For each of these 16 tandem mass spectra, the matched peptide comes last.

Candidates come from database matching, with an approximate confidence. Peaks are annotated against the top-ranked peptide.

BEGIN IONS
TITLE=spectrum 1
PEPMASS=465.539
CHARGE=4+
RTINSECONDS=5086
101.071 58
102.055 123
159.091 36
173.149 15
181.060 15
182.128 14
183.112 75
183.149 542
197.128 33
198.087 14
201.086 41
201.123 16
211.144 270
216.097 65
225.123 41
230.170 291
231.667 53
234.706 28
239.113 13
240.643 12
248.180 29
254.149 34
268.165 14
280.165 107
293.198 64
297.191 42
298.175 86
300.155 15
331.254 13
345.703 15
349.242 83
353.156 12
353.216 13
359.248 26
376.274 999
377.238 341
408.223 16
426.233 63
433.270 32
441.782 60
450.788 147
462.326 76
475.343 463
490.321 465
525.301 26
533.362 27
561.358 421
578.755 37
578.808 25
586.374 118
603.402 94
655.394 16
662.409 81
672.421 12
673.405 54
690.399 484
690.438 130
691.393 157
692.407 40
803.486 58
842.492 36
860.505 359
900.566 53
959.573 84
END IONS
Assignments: 376.274 y1, 475.343 y2, 603.402 y3, 690.438 y4, 900.566 y6, 450.788 y6++, 377.238 b1, 490.321 b2, 561.358 b3, 690.399 b4, 803.486 b5, 860.505 b6, 959.573 b7, 359.248 y1-NH3, 586.374 y3-NH3, 672.421 y4-H2O, 673.405 y4-NH3, 441.782 y6-H2O++, 842.492 b6-H2O, 349.242 a1, 462.326 a2, 533.362 a3, 662.409 a4, 183.112 internal-LS-H2O, 183.149 internal-PL-CO, 197.128 internal-VP, 198.087 internal-SQ-H2O, 201.086 internal-AE, 201.123 internal-LS, 211.144 internal-PL, 216.097 internal-SQ, 254.149 internal-GVP, 280.165 internal-PLS-H2O, 298.175 internal-PLS, 300.155 internal-ELG, 426.233 internal-PLSQ, 525.301 internal-PLSQV, 101.071 Q immonium, 102.055 E immonium, 230.170 cleaved tag
Sequence: [TMT6plex]-FIAELGVPLSQVK[TMT6plex]
Confidence: 99%

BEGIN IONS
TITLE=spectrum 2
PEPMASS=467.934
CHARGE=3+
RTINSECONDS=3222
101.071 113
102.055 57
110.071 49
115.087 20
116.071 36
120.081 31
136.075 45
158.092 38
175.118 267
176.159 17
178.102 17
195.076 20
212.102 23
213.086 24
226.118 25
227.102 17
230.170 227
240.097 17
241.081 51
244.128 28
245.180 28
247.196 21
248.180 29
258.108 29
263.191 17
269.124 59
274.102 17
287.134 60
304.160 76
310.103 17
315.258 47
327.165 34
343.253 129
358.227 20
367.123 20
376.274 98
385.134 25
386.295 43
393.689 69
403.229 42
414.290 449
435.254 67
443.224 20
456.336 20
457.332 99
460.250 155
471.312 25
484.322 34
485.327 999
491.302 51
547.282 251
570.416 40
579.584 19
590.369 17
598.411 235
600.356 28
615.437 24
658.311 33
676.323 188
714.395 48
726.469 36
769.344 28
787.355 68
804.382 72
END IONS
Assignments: 175.118 y1, 304.160 y2, 403.229 y3, 460.250 y4, 547.282 y5, 676.323 y6, 804.382 y7, 343.253 b1, 414.290 b2, 485.327 b3, 598.411 b4, 726.469 b5, 158.092 y1-NH3, 287.134 y2-NH3, 443.224 y4-NH3, 658.311 y6-H2O, 787.355 y7-NH3, 393.689 y7-H2O++, 315.258 a1, 386.295 a2, 457.332 a3, 570.416 a4, 226.118 internal-SGV-H2O, 240.097 internal-QE-H2O, 244.128 internal-SGV, 258.108 internal-QE, 274.102 internal-ESG, 101.071 Q immonium, 102.055 E immonium, 230.170 cleaved tag
Sequence: [TMT6plex]-LAAIQESGVER
Confidence: 99%

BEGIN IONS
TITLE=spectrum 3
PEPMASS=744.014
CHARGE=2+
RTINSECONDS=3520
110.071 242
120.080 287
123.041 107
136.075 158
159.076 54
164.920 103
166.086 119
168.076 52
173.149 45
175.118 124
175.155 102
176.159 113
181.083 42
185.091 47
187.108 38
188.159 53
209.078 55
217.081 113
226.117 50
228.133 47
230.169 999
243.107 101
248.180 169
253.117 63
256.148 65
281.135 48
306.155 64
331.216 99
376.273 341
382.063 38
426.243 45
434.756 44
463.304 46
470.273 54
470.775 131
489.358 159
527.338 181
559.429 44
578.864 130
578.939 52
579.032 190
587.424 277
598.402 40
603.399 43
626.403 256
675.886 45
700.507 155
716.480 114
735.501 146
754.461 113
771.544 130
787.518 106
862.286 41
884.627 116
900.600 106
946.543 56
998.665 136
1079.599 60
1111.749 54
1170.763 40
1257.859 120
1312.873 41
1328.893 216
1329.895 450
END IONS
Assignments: 376.273 y1, 489.358 y2, 603.399 y3, 716.480 y4, 787.518 y5, 900.600 y6, 587.424 b1, 700.507 b2, 771.544 b3, 884.627 b4, 998.665 b5, 1111.749 b6, 559.429 a1, 735.501 p-NH3++, 230.169 cleaved tag
Sequence: [TMT6plex]-K[TMT6plex]LALNLK[TMT6plex]
Confidence: 99%

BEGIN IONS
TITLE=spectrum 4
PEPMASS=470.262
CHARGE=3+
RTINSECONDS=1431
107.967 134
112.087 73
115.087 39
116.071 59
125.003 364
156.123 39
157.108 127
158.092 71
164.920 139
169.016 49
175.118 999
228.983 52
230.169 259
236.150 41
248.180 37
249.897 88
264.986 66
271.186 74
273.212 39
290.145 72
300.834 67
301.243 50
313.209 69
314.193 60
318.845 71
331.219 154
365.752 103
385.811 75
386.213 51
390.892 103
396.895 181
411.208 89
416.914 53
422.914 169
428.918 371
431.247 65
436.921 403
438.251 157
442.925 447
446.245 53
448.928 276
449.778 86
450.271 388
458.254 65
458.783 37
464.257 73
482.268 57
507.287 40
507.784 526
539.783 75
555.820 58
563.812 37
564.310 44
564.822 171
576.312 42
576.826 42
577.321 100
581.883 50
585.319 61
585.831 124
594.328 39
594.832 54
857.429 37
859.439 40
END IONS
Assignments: 175.118 y1, 331.219 y2, 446.245 y3, 482.268 b5++, 539.783 b6++, 157.108 y1-H2O, 158.092 y1-NH3, 313.209 y2-H2O, 314.193 y2-NH3, 448.928 p-CH4SO+++, 464.257 p-H2O+++, 112.087 R-NH3 immonium, 230.169 cleaved tag
Sequence: [TMT6plex]-GGM[Oxidation]K[TMT6plex]DDRR
Confidence: 90%

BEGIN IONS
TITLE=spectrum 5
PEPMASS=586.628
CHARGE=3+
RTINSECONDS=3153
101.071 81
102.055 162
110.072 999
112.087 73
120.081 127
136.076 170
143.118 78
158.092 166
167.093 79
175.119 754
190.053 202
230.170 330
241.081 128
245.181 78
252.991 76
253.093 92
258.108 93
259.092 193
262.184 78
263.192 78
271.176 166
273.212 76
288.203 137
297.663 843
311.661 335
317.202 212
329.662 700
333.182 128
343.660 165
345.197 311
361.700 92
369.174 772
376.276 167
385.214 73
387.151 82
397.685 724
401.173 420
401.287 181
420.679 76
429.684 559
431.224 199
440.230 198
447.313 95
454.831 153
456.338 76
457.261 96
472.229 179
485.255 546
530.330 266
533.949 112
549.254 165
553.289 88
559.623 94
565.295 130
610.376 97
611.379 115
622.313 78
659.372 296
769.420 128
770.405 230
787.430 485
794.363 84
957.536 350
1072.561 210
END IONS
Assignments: 175.119 y1, 288.203 y2, 401.287 y3, 530.330 y4, 659.372 y5, 787.430 y6, 957.536 y8, 1072.561 y9, 345.197 b1, 549.254 b3, 343.660 b4++, 401.173 b5++, 429.684 b6++, 158.092 y1-NH3, 271.176 y2-NH3, 769.420 y6-H2O, 770.405 y6-NH3, 385.214 y6-H2O++, 485.255 b3-CH4SO, 622.313 b4-CH4SO, 794.363 b6-CH4SO, 420.679 b6-H2O++, 317.202 a1, 565.295 p-CH4SO+++, 241.081 internal-EE-H2O, 253.093 internal-HD, 258.108 internal-QE, 259.092 internal-EE, 387.151 internal-QEE, 101.071 Q immonium, 102.055 E immonium, 110.072 H immonium, 112.087 R-NH3 immonium, 230.170 cleaved tag
Sequence: [TMT6plex]-DM[Oxidation]GHDGIQEEILR
Confidence: 99%

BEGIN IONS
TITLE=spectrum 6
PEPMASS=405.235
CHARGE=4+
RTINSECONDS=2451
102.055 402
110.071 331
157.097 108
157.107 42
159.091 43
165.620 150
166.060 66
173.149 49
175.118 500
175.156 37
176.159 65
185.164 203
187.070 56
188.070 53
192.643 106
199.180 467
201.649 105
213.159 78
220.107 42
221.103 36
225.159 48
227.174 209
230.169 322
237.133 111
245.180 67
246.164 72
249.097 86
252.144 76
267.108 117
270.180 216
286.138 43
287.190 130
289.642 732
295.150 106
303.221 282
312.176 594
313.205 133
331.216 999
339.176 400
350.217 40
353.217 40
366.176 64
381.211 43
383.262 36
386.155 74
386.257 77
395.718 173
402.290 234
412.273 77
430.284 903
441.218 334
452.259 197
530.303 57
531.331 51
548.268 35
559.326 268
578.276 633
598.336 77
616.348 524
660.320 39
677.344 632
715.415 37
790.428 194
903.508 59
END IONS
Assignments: 175.118 y1, 312.176 y2, 441.218 y3, 578.276 y4, 289.642 y4++, 677.344 y5, 339.176 y5++, 790.428 y6, 395.718 y6++, 903.508 y7, 452.259 y7++, 530.303 y9++, 331.216 b1, 430.284 b2, 559.326 b3, 616.348 b4, 715.415 b5, 157.107 y1-H2O, 295.150 y2-NH3, 660.320 y5-NH3, 412.273 b2-H2O, 598.336 b4-H2O, 303.221 a1, 402.290 a2, 531.331 a3, 157.097 internal-GV, 185.164 internal-VL-CO, 187.070 internal-EG, 199.180 internal-LI-CO, 213.159 internal-VL, 227.174 internal-LI, 237.133 internal-VH, 249.097 internal-HE-H2O, 267.108 internal-HE, 270.180 internal-GVL, 286.138 internal-VEG, 350.217 internal-IVH, 366.176 internal-VHE, 383.262 internal-GVLI, 102.055 E immonium, 110.071 H immonium, 230.169 cleaved tag
Sequence: [TMT6plex]-TVEGVLIVHEHR
Confidence: 99%

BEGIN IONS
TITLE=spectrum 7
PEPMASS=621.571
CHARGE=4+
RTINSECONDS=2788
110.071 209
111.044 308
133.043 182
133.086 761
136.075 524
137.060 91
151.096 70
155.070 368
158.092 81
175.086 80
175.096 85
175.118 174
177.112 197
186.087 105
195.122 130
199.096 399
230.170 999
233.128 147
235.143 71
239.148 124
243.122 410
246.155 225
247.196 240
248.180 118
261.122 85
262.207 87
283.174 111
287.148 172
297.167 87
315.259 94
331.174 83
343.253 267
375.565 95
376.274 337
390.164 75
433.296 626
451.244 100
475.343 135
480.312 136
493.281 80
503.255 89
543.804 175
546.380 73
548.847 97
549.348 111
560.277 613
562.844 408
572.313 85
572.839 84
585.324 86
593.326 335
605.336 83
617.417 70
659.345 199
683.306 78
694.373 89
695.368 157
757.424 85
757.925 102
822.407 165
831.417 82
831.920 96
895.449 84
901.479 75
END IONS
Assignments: 376.274 y1, 433.296 y2, 593.326 y3, 297.167 y3++, 694.373 y4, 343.253 b1, 480.312 b2, 562.844 b6++, 375.565 b6+++, 757.424 b9++, 315.259 a1, 390.164 internal-PYE, 110.071 H immonium, 133.043 C(cam) immonium, 136.075 Y immonium, 230.170 cleaved tag, 757.925 b9++ isotope
Sequence: [TMT6plex]-IHTGEK[TMT6plex]PYEC[Carbamidomethyl]DTC[Carbamidomethyl]GK[TMT6plex] selected as M+1
Confidence: 90%

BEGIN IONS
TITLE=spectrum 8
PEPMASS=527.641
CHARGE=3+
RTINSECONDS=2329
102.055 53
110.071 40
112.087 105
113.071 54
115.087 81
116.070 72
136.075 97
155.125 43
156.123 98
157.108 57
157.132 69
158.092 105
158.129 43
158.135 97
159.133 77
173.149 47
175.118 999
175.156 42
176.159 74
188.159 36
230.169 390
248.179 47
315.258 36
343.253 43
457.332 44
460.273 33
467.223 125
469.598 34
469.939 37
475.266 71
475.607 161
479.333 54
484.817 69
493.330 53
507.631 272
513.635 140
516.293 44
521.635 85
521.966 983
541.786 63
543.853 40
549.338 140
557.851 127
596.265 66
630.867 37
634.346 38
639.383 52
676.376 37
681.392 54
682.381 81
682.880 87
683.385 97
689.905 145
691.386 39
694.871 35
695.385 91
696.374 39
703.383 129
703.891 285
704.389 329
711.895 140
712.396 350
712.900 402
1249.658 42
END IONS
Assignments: 175.118 y1, 467.223 y3, 596.265 y4, 541.786 y6++, 343.253 b1, 493.330 b4++, 557.851 b5++, 639.383 b6++, 157.108 y1-H2O, 158.092 y1-NH3, 484.817 b4-NH3++, 549.338 b5-NH3++, 630.867 b6-NH3++, 695.385 b7-NH3++, 315.258 a1, 521.635 p-H2O+++, 521.966 p-NH3+++, 102.055 E immonium, 112.087 R-NH3 immonium, 136.075 Y immonium, 230.169 cleaved tag
Sequence: [TMT6plex]-IRK[TMT6plex]EEYER
Confidence: 99%

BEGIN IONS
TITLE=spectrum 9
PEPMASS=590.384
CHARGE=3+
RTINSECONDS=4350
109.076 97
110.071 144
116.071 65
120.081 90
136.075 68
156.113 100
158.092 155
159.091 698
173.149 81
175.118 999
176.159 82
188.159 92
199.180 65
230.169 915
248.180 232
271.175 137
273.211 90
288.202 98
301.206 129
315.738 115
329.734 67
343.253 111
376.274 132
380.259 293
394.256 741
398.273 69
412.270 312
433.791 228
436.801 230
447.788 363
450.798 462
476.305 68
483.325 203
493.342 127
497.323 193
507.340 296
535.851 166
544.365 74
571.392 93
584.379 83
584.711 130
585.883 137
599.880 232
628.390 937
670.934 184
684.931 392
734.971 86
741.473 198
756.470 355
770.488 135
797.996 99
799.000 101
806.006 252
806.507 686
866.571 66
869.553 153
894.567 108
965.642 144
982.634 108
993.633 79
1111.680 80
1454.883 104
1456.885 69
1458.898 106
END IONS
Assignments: 175.118 y1, 288.202 y2, 571.392 y5, 756.470 y7, 869.553 y8, 982.634 y9, 1111.680 y10, 734.971 y11++, 301.206 b1, 329.734 b2++, 394.256 b3++, 450.798 b4++, 507.340 b5++, 535.851 b6++, 599.880 b7++, 628.390 b8++, 684.931 b9++, 741.473 b10++, 158.092 y1-NH3, 271.175 y2-NH3, 273.211 a1, 584.379 p-H2O+++, 584.711 p-NH3+++, 230.169 cleaved tag
Sequence: [TMT6plex]-AK[TMT6plex]ELLGQGLLLR
Confidence: 99%

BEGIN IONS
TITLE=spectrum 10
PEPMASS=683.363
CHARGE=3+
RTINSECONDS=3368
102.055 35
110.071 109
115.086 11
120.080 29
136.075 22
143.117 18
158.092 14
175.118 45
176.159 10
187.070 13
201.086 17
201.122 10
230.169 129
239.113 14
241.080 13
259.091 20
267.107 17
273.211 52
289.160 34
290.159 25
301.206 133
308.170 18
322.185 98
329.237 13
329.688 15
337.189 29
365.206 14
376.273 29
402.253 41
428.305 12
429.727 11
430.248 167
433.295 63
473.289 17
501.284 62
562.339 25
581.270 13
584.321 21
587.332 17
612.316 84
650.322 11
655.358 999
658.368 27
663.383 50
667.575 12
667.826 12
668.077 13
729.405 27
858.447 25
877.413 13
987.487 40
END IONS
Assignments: 376.273 y1, 433.295 y2, 562.339 y3, 663.383 y4, 587.332 b3, 658.368 b4, 729.405 b5, 858.447 b6, 987.487 b7, 102.055 E immonium, 230.169 cleaved tag
Sequence: [TMT6plex]-QTQAAEELGEVTEGK[TMT6plex]
Confidence: 90%

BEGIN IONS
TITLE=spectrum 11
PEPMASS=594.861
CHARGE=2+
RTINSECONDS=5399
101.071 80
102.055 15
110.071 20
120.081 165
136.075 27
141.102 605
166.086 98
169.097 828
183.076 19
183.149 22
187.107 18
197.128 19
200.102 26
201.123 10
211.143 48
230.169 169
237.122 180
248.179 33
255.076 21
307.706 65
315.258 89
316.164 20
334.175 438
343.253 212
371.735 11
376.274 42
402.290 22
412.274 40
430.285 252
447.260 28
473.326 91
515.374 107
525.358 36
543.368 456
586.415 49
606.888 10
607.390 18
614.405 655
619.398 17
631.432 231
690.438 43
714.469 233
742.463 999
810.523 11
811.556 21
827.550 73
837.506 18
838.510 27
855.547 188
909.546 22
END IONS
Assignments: 166.086 y1, 237.122 y2, 334.175 y3, 447.260 y4, 343.253 b1, 430.285 b2, 543.368 b3, 614.405 b4, 742.463 b5, 855.547 b6, 316.164 y3-H2O, 412.274 b2-H2O, 525.358 b3-H2O, 315.258 a1, 402.290 a2, 515.374 a3, 714.469 a5, 827.550 a6, 141.102 internal-PA-CO, 169.097 internal-PA, 183.149 internal-LP-CO, 200.102 internal-AQ, 201.123 internal-SL, 211.143 internal-LP, 101.071 Q immonium, 120.081 F immonium, 230.169 cleaved tag
Sequence: [TMT6plex]-LSLAQLPAF
Confidence: 99%

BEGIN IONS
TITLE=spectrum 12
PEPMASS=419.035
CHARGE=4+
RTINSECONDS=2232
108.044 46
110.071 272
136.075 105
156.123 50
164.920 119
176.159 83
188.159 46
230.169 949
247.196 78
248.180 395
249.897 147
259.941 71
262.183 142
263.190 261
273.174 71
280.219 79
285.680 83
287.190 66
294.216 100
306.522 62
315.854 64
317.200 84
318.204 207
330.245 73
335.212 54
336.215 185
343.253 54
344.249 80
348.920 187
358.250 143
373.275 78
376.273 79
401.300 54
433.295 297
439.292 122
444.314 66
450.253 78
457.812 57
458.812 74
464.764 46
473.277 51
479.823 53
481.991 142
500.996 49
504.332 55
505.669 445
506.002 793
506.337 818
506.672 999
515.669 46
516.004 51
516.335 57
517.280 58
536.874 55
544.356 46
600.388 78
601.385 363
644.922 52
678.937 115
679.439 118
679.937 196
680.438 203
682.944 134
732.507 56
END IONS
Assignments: 376.273 y1, 433.295 y2, 504.332 y3, 601.385 y4, 479.823 y5++, 294.216 b1++, 536.874 b3++, 230.169 cleaved tag
Sequence: [TMT6plex]-K[TMT6plex]QK[TMT6plex]PAGK[TMT6plex]
Confidence: 90%

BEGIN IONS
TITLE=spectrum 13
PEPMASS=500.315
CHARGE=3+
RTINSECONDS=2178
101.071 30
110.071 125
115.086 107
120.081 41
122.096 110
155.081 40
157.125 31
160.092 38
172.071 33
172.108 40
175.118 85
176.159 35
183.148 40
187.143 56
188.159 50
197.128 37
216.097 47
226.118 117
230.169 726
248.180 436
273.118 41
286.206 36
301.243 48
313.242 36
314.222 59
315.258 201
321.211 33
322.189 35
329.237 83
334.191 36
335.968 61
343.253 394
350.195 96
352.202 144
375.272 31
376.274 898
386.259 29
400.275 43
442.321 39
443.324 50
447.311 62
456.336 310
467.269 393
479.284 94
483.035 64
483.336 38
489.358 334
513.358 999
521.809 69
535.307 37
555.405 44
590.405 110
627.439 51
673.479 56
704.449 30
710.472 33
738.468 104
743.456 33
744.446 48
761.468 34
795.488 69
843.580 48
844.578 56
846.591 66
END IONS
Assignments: 376.274 y1, 489.358 y2, 590.405 y3, 704.449 y4, 761.468 y5, 343.253 b1, 456.336 b2, 513.358 b3, 738.468 b5, 795.488 b6, 743.456 y5-H2O, 744.446 y5-NH3, 315.258 a1, 710.472 a5, 155.081 internal-GP, 172.071 internal-GN, 216.097 internal-NT, 226.118 internal-PQ, 273.118 internal-GNT, 101.071 Q immonium, 230.169 cleaved tag
Sequence: [TMT6plex]-ILGPQGNTIK[TMT6plex]
Confidence: 99%

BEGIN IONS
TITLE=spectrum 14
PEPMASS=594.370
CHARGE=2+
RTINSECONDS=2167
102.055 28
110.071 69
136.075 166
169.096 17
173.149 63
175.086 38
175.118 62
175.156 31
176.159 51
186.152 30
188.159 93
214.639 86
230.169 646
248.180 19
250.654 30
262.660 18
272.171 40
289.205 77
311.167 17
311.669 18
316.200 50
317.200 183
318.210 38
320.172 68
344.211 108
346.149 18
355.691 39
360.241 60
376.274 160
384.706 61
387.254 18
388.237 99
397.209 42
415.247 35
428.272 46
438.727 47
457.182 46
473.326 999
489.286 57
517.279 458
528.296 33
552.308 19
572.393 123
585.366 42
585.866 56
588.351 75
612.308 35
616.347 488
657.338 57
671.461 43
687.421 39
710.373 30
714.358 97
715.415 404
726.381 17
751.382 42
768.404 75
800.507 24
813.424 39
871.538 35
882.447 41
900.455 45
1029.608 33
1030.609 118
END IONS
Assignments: 376.274 y1, 473.326 y2, 572.393 y3, 671.461 y4, 800.507 y5, 871.538 y6, 317.200 b1, 388.237 b2, 517.279 b3, 616.347 b4, 715.415 b5, 289.205 a1, 360.241 a2, 489.286 a3, 588.351 a4, 687.421 a5, 585.366 p-H2O++, 102.055 E immonium, 230.169 cleaved tag, 585.866 p-H2O++ isotope
Sequence: [TMT6plex]-SAEVVPK[TMT6plex]
Confidence: 99%

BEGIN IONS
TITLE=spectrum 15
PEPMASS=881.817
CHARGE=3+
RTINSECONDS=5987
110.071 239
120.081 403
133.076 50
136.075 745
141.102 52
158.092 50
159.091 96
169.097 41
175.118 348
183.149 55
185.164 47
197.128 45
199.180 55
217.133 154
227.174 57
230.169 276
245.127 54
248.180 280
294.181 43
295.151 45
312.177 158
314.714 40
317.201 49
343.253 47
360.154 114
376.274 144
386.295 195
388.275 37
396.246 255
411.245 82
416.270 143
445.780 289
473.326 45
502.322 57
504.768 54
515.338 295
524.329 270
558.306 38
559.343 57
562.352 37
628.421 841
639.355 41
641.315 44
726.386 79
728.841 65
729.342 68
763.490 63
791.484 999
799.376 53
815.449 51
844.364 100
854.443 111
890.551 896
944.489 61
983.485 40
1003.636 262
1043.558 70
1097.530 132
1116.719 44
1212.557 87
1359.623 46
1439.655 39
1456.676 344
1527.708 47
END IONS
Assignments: 175.118 y1, 312.177 y2, 411.245 y3, 524.329 y4, 639.355 y5, 726.386 y6, 854.443 y7, 983.485 y8, 1097.530 y9, 1212.557 y10, 1359.623 y11, 1456.676 y12, 728.841 y12++, 1527.708 y13, 317.201 b1, 416.270 b2, 515.338 b3, 628.421 b4, 791.484 b5, 890.551 b6, 1003.636 b7, 1116.719 b8, 158.092 y1-NH3, 295.151 y2-NH3, 1439.655 y12-NH3, 388.275 a2, 763.490 a5, 141.102 internal-AP-CO, 169.097 internal-AP, 199.180 internal-IL-CO, 217.133 internal-PF-CO, 227.174 internal-IL, 245.127 internal-PF, 360.154 internal-PFD, 110.071 H immonium, 120.081 F immonium, 136.075 Y immonium, 230.169 cleaved tag, 729.342 y12++ isotope
Sequence: [TMT6plex]-SVVLYVILAPFDNEQSDLVHR
Confidence: 99%

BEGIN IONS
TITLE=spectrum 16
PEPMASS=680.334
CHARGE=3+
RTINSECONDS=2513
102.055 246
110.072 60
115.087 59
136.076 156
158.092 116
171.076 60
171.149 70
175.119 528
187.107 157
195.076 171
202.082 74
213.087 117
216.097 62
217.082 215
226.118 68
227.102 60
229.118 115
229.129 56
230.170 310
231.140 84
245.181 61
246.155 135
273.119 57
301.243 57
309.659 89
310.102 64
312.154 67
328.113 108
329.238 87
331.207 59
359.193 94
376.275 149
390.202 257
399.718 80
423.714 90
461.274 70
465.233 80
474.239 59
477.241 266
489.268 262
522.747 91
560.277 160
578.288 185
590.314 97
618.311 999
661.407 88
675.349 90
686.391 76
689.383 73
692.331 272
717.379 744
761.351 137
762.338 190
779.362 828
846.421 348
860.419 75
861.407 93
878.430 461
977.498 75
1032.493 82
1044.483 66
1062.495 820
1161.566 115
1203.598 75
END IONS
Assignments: 175.119 y1, 246.155 y2, 477.241 y5, 578.288 y6, 692.331 y7, 779.362 y8, 878.430 y9, 977.498 y10, 390.202 b1, 489.268 b2, 618.311 b3, 717.379 b4, 846.421 b5, 1062.495 b7, 1161.566 b8, 158.092 y1-NH3, 229.129 y2-NH3, 560.277 y6-H2O, 761.351 y8-H2O, 762.338 y8-NH3, 860.419 y9-H2O, 861.407 y9-NH3, 1044.483 b7-H2O, 461.274 a2, 590.314 a3, 689.383 a4, 187.107 internal-VS, 202.082 internal-SN, 216.097 internal-NT, 217.082 internal-TD, 229.118 internal-VE, 102.055 E immonium, 230.170 cleaved tag
Sequence: [TMT6plex]-C[Carbamidomethyl]VEVETDVVSNTSGSAR
Confidence: 99%

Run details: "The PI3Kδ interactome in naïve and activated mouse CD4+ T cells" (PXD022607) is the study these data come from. Origin (species): Mus musculus. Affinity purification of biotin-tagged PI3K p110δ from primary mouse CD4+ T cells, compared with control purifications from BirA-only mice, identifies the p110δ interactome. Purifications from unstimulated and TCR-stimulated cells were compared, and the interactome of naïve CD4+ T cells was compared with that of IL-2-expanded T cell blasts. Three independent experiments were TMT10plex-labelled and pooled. Experimental condition: material: CD4+ T cell blasts; extract: streptavidin affinity purification; mixed: p110δ-AviTag vs control pull-down, unstimulated vs TCR-stimulated. enzyme=trypsin. The measurements used Q Exactive Plus as the mass spectrometer and HCD for fragmentation.